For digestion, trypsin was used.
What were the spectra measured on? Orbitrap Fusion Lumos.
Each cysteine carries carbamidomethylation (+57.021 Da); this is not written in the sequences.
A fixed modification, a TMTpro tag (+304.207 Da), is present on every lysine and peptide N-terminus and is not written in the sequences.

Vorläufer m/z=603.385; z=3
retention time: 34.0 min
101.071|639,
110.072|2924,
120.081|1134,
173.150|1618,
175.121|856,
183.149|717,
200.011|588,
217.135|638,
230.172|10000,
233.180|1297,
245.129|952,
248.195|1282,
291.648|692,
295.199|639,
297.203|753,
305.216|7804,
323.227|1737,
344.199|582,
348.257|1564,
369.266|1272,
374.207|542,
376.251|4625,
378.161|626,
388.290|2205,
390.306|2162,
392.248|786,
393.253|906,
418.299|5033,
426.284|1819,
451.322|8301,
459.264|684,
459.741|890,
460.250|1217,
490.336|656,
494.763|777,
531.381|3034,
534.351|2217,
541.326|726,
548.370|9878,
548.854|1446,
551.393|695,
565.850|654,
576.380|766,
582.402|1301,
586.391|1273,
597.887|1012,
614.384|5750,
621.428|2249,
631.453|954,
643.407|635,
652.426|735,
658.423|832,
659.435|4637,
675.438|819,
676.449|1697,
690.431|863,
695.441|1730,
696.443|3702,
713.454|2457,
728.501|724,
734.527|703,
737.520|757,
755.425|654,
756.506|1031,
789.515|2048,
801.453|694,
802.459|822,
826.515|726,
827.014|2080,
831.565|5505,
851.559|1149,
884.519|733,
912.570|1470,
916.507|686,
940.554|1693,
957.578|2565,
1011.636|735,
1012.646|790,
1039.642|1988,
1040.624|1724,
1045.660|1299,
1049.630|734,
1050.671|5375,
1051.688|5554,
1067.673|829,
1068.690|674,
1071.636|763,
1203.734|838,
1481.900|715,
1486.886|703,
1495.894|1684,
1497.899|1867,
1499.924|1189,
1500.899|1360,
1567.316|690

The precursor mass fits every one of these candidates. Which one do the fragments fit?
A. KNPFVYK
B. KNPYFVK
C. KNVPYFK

Candidate A.

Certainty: 90%
Peak assignments: y1 = 451.322, tag ion = 305.216, y2 = 614.384, y5 = 957.578, y3 = 713.454, b2++ = 426.284, y3-H2O = 695.441, y5-NH3 = 940.554, b1++ = 369.266, b2 = 851.559, imm F = 120.081, b5++ = 597.887, y6 = 1071.636, b1 = 737.520